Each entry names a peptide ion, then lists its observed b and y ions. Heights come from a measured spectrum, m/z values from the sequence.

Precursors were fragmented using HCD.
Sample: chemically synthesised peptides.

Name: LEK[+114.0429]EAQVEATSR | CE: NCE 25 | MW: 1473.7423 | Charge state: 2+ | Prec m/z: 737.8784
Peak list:
175.119=20 "y(1)" / 243.134=60 "b(2)" / 262.151=90 "y(2)" / 363.199=110 "y(3)" / 434.236=180 "y(4)"
485.272=290 "b(3)" / 563.278=320 "y(5)" / 614.314=170 "b(4)" / 616.815=999 "y(10)(2+)" / 650.823=140 "b(11)(2+)"
662.347=230 "y(6)" / 681.336=300 "y(11)(2+)" / 685.352=110 "b(5)" / 790.405=300 "y(7)" / 813.410=110 "b(6)"
861.442=500 "y(8)" / 912.479=190 "b(7)" / 990.485=569 "y(9)" / 1041.521=100 "b(8)" / 1112.558=70 "b(9)"
1213.606=30 "b(10)" / 1232.623=130 "y(10)" / 1300.638=30 "b(11)"
//

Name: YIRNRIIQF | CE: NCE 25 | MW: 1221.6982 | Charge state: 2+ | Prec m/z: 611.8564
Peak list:
166.086=333 "y(1)" / 277.155=117 "b(2)" / 294.145=450 "y(2)" / 352.204=183 "b(5)(2+)" / 407.229=133 "y(3)"
408.746=166 "b(6)(2+)" / 433.256=166 "b(3)" / 465.288=250 "b(7)(2+)" / 529.317=999 "b(8)(2+)" / 676.414=100 "y(5)"
790.457=250 "y(6)"
//

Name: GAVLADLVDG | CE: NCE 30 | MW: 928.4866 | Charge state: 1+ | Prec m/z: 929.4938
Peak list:
129.066=10 "b(2)" / 191.066=20 "y(2)" / 228.134=999 "b(3)" / 290.135=80 "y(3)" / 341.218=729 "b(4)"
403.219=20 "y(4)" / 412.255=350 "b(5)" / 527.282=909 "b(6)" / 640.366=559 "b(7)" / 702.367=10 "y(7)"
739.435=70 "b(8)"
//

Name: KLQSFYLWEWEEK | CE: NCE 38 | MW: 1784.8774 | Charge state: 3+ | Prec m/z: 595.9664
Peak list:
147.113=347 "y(1)" / 242.186=122 "b(2)" / 276.155=632 "y(2)" / 370.245=204 "b(3)" / 405.198=367 "y(3)"
457.277=184 "b(4)" / 591.277=999 "y(4)" / 604.345=693 "b(5)" / 720.320=714 "y(5)" / 767.409=612 "b(6)"
880.493=265 "b(7)" / 906.399=612 "y(6)" / 1019.483=102 "y(7)"
//

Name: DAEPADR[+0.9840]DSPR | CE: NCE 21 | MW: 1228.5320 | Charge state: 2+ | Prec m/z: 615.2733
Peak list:
187.071=140 "b(2)" / 272.172=20 "y(2)" / 316.114=210 "b(3)" / 359.204=20 "y(3)" / 457.720=999 "y(8)(2+)"
474.231=20 "y(4)" / 484.204=10 "b(5)" / 522.241=110 "y(9)(2+)" / 631.316=20 "y(5)" / 746.343=20 "y(6)"
817.380=20 "y(7)" / 914.433=360 "y(8)" / 1043.475=10 "y(9)"
//

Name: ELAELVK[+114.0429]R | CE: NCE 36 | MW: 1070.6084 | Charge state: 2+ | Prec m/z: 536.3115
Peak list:
175.119=230 "y(1)" / 243.134=210 "b(2)" / 314.171=130 "b(3)" / 315.208=10 "y(4)(2+)" / 417.257=300 "y(2)"
443.214=30 "b(4)" / 516.325=529 "y(3)" / 629.409=719 "y(4)" / 758.452=559 "y(5)" / 829.489=999 "y(6)"
942.573=20 "y(7)"
//

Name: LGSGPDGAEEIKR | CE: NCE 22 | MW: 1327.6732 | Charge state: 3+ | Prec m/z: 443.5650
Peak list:
171.113=160 "b(2)" / 175.119=10 "y(1)" / 258.145=30 "b(3)" / 315.166=10 "b(4)" / 401.725=40 "y(7)(2+)"
416.298=10 "y(3)" / 459.238=10 "y(8)(2+)" / 507.764=240 "y(9)(2+)" / 536.275=270 "y(10)(2+)" / 545.341=10 "y(4)"
579.791=689 "y(11)(2+)" / 608.302=999 "y(12)(2+)" / 674.383=20 "y(5)" / 802.442=30 "y(7)"
//

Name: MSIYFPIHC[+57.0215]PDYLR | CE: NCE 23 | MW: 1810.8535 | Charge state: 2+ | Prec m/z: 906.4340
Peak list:
175.119=80 "y(1)" / 332.164=120 "b(3)" / 451.266=230 "y(3)" / 495.227=160 "b(4)" / 585.790=240 "y(9)(2+)"
642.296=100 "b(5)" / 659.324=340 "y(10)(2+)" / 663.346=100 "y(5)" / 740.856=210 "y(11)(2+)" / 797.398=90 "y(12)(2+)"
823.377=150 "y(6)" / 960.436=180 "y(7)" / 989.491=90 "b(8)" / 1073.520=60 "y(8)" / 1170.572=999 "y(9)"
1317.641=180 "y(10)" / 1361.602=100 "b(11)"
//